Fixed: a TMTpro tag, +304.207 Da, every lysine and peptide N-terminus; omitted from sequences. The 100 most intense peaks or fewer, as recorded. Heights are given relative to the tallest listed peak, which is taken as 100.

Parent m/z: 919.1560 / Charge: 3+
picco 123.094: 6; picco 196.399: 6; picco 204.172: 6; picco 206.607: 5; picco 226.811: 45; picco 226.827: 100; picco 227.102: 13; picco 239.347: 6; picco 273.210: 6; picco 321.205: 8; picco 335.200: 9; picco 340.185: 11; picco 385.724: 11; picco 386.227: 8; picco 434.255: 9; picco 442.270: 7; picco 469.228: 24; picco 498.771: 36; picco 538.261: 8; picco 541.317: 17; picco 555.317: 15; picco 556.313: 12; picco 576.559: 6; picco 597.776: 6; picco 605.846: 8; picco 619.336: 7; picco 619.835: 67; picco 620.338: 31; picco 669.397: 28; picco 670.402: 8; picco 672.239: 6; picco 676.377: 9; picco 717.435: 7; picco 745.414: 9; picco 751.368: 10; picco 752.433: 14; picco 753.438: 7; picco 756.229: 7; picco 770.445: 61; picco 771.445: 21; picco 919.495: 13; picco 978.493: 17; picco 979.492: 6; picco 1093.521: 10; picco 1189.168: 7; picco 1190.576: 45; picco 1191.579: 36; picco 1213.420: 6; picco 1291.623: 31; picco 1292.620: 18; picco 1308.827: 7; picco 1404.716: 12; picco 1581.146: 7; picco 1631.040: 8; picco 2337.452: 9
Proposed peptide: HNITPEIELITPDQVNVAYER, probability 99%
PTMs: only the fixed ones
Elemental formula: C116[13C]7H196N30[15N]2O39
Theoretical neutral mass: 2754.4513 Da
Matched intensity: 65%
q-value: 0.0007
Matched peaks: 538.261 y4, 751.368 y6 +NV, 978.493 y8 +QV, 1093.521 y9 +D, 1190.576 y10 +P, 1291.623 y11 +T, 1404.716 y12 +I, 442.270 b1 +H, 556.313 b2 +N, 669.397 b3 +I, 335.200 b3^2, 770.445 b4 +T, 385.724 b4^2, 434.255 b5^2 +P, 498.771 b6^2 +E, 555.317 b7^2 +I, 619.835 b8^2 +E, 676.377 b9^2 +L, 752.433 b4-H2O, 227.102 int(PE), 340.185 int(PEI), 469.228 int(PEIE), 386.227 b4^2+i, 620.338 b8^2+i, 670.402 b3+i, 753.438 b4-H2O+i, 771.445 b4+i, 979.492 y8+i, 1191.579 y10+i, 1292.620 y11+i

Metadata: The sample originates from Bdellovibrio bacteriovorus HD100. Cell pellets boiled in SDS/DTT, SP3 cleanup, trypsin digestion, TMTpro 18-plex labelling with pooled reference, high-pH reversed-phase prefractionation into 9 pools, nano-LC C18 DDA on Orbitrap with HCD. Conditions of this sample: strain: HD100 and K-12 MG1655; material: cell pellet; genotype: wild type; medium: Ca/HEPES buffer. Proteins were digested with trypsin. Data were collected on Orbitrap Fusion Lumos.